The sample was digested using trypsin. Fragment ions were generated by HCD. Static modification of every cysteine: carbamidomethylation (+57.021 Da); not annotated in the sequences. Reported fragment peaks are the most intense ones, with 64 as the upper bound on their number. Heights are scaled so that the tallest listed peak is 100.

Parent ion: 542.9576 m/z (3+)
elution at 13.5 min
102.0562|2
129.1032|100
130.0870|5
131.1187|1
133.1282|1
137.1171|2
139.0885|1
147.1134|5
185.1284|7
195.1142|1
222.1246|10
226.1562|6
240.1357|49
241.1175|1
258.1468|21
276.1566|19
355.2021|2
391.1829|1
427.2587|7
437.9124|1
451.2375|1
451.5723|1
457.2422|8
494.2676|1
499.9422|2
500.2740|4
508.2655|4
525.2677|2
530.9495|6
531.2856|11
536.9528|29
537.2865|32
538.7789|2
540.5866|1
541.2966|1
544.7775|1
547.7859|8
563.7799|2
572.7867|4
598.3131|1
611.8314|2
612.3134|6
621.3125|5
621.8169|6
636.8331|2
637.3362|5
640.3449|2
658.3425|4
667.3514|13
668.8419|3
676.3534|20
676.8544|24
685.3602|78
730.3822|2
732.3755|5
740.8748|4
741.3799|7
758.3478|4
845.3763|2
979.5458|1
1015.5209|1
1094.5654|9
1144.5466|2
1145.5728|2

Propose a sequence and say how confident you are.
EKPKEERPNKDEK
Probability correct: 99%
Runners-up: none close

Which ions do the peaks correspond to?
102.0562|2 a1
129.1032|100 y1-H2O
130.0870|5 y1-NH3
131.1187|1 ?
133.1282|1 ?
137.1171|2 ?
139.0885|1 ?
147.1134|5 y1
185.1284|7 ?
195.1142|1 ?
222.1246|10 ?
226.1562|6 internal KP
240.1357|49 b2-H2O
241.1175|1 b2-NH3
258.1468|21 b2
276.1566|19 y2
355.2021|2 b3
391.1829|1 y3
427.2587|7 ?
437.9124|1 ?
451.2375|1 ?
451.5723|1 ?
457.2422|8 y11 3+
494.2676|1 ?
499.9422|2 y12 3+
500.2740|4 ?
508.2655|4 y8 2+
525.2677|2 ?
530.9495|6 ?
531.2856|11 ?
536.9528|29 p-H2O 3+
537.2865|32 p-NH3 3+
538.7789|2 ?
540.5866|1 ?
541.2966|1 ?
544.7775|1 ?
547.7859|8 ?
563.7799|2 y9-H2O 2+
572.7867|4 y9 2+
598.3131|1 ?
611.8314|2 ?
612.3134|6 ?
621.3125|5 ?
621.8169|6 ?
636.8331|2 y10 2+
637.3362|5 ?
640.3449|2 internal PKEER
658.3425|4 ?
667.3514|13 b11-H2O 2+
668.8419|3 ?
676.3534|20 b11 2+
676.8544|24 y11-NH3 2+
685.3602|78 y11 2+
730.3822|2 y6
732.3755|5 ?
740.8748|4 b12 2+
741.3799|7 b6
758.3478|4 ?
845.3763|2 ?
979.5458|1 ?
1015.5209|1 y8
1094.5654|9 ?
1144.5466|2 ?
1145.5728|2 ?